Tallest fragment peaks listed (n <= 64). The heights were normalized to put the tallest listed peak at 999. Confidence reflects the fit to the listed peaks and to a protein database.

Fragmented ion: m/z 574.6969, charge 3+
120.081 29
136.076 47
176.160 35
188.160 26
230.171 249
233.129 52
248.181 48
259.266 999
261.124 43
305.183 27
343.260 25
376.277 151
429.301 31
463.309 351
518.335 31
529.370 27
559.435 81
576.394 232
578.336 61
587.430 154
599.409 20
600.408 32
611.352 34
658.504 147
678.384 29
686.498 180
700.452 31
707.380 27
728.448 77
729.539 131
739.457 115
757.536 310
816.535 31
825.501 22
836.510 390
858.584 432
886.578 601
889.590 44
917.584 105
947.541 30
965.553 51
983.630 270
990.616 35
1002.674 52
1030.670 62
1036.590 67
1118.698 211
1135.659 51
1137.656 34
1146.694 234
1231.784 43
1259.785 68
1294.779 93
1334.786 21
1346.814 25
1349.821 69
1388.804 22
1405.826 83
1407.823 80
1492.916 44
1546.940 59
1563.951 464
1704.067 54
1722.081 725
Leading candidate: [TMT6plex]-K[TMT6plex]VAEPYLSK[TMT6plex] 99%
PTMs: a TMT 6/10/11-plex tag on the N-terminus, a TMT 6/10/11-plex tag on K1 and a TMT 6/10/11-plex tag on K9 | Calculated monoisotopic mass: 1721.0696 Da | Share of listed intensity explained: 65% | Bond coverage: 8 of 8 | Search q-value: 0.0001 | Protein: Signal peptidase I T (sipT, P71013) | Taxon: Bacillus subtilis
Annotated peaks:
* 136.076 = immonium Y
* 230.171 = tag ion
* 233.129 = internal PY-CO
* 261.124 = internal PY
* 376.277 = y1
* 463.309 = y2
* 559.435 = a1
* 576.394 = y3
* 587.430 = b1
* 658.504 = a2
* 686.498 = b2
* 729.539 = a3
* 739.457 = y4
* 757.536 = b3
* 836.510 = y5
* 858.584 = a4
* 886.578 = b4
* 947.541 = y6-H2O
* 965.553 = y6
* 983.630 = b5
* 1036.590 = y7
* 1118.698 = a6
* 1135.659 = y8
* 1146.694 = b6
* 1231.784 = a7
* 1259.785 = b7
* 1346.814 = b8
* 1722.081 = prec

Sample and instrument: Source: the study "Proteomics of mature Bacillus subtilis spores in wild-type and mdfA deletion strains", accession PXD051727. The material is from Bacillus subtilis PY79. The sample: strain: PY79; material: mature spores; extract: high pH reversed-phase peptide fraction; fraction: 6. The proteins underwent trypsin digestion. MS used: Orbitrap Fusion.